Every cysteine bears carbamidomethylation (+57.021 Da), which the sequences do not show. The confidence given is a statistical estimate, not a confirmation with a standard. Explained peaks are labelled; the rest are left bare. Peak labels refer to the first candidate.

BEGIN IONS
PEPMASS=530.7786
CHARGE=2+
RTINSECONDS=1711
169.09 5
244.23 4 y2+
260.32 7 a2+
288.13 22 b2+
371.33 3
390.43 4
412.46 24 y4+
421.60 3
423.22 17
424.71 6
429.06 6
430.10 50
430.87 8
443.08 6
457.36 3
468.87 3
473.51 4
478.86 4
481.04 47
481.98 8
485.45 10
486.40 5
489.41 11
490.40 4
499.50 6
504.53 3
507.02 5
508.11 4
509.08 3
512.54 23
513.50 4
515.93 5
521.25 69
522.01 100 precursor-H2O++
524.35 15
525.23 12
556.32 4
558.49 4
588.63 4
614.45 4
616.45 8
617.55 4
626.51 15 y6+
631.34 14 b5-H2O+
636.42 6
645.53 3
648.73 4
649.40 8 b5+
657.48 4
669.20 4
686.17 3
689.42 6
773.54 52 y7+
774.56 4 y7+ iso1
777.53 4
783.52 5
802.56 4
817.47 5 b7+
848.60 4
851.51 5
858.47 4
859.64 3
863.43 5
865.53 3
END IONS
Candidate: TWM[+15.9949]TIPAPK 0.98
PTMs: oxidation on M3
Bonds covered: 4 of 8
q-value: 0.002
Precursor neutral mass: 1059.543 Da
Order not shown by the fragments: T1-W2, T4-I5, P6-A7, P8-K9

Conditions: The sample: organism: Glycine max. Protease for the digest: trypsin. The peptides were measured on LTQ Orbitrap. Fragments were measured at unit resolution, so match them within 0.5 m/z.